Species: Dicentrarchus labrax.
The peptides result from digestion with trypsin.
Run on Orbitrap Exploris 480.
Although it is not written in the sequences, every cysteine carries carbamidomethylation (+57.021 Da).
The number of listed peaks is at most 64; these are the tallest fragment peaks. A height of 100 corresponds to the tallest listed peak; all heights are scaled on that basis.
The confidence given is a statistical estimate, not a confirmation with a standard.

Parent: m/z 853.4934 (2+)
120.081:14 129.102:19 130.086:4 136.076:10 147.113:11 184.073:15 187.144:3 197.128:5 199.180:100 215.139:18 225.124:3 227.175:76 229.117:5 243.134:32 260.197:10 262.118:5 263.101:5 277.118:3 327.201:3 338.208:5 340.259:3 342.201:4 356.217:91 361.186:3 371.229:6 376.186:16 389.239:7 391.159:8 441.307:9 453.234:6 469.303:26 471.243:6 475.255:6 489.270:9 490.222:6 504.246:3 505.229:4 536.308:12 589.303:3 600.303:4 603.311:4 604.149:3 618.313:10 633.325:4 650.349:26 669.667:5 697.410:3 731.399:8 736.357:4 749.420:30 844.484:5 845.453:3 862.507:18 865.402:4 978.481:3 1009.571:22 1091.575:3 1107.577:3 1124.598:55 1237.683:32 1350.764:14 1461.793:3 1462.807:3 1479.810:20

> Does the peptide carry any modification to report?
No reportable modification.

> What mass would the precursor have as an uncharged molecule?
M = (m/z − 1.00728) × 2 = 1704.972 Da.

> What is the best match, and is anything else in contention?
IIELIDFIVNFEIK, probability 0.99

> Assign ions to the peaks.
imm F (120.081) | y1-H2O (129.102) | y1-NH3 (130.086) | y1 (147.113) | a2 (199.180) | int IE-CO (215.139) | int IE-H2O (225.124) | b2 (227.175) | int ID (229.117) | int IE (243.134) | y2 (260.197) | int NF (262.118) | int DF (263.101) | int FE (277.118) | int IVN (327.201) | b3-H2O (338.208) | int LID (342.201) | b3 (356.217) | int VNF (361.186) | y3-H2O (371.229) | int IDF (376.186) | y3 (389.239) | int NFE (391.159) | a4 (441.307) | b4 (469.303) | int ELID (471.243) | int DFIV (475.255) | int LIDF (489.270) | int NFEI (504.246) | y4 (536.308) | y5-NH3 (633.325) | y5 (650.349) | b6 (697.410) | y6 (749.420) | b7 (844.484) | y7 (862.507) | y8 (1009.571) | y9-NH3 (1107.577) | y9 (1124.598) | y10 (1237.683) | y11 (1350.764) | y12-H2O (1461.793) | y12-H2O iso1 (1462.807) | y12 (1479.810)

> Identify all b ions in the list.
b2, b3, b4, b6 and b7.

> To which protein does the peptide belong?
Vitellogenin domain-containing protein (apobb.1, A0A8C4GX89), residues 2499 to 2512.